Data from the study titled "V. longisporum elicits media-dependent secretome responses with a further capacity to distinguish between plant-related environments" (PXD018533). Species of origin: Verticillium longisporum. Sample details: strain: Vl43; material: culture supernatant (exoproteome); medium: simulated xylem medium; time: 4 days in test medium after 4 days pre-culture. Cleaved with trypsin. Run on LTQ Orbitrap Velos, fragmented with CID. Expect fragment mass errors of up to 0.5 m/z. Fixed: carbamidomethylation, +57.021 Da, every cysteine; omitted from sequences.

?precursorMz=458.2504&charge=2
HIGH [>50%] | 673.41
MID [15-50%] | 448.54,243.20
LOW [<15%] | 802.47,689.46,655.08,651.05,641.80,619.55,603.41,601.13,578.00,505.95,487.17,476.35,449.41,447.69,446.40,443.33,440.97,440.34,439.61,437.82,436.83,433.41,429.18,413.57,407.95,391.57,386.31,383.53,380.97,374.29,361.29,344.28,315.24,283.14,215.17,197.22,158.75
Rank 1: IEWTAPAK 99%
Mods: none
Formula: C43H66N10O12
Theoretical neutral mass: 914.4862 Da
Precursor error: +0.1 ppm
Explained intensity: 57%
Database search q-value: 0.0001
Interpreted peaks: y3 = 315.24, y4 = 386.31, y6 = 673.41, y7 = 802.47, b2 = 243.20, b3 = 429.18, a2 = 215.17